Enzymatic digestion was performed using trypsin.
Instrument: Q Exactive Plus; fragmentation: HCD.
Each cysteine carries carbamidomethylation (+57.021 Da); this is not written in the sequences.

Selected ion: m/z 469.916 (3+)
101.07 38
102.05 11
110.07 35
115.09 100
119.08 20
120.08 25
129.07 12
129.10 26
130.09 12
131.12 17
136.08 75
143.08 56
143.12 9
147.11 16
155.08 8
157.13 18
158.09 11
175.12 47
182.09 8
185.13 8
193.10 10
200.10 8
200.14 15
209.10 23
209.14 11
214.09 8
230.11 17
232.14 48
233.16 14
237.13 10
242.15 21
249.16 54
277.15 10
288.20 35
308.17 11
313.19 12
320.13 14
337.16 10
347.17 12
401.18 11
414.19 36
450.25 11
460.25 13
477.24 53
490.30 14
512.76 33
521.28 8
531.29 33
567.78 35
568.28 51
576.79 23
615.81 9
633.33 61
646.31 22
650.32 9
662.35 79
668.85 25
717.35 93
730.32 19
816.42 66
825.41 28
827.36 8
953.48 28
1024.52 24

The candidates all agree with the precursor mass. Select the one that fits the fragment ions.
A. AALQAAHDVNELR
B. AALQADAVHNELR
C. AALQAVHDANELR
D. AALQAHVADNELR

Candidate D, AALQAHVADNELR. Matches (b and y ions) = 11 for A, 11 for B, 12 for C and 14 for D.

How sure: 99%
What each peak is: 101.07: Q immonium; 102.05: E immonium; 110.07: H immonium; 115.09: a2; 143.08: b2; 157.13: int. AL-CO; 158.09: y1-NH3; 175.12: y1; 185.13: int. AL; 200.10: int. QA; 209.10: int. AH; 209.14: int. HV-CO; 237.13: int. HV; 242.15: int. LQ; 288.20: y2; 308.17: int. AHV; 313.19: int. ALQ; 337.16: int. QAH; 450.25: int. LQAH; 477.24: y8++; 512.76: y9++; 531.29: y4; 567.78: y10-H2O++; 568.28: y10-NH3++; 576.79: y10++; 633.33: y11++; 646.31: y5; 668.85: y12++; 717.35: y6; 816.42: y7; 953.48: y8; 1024.52: y9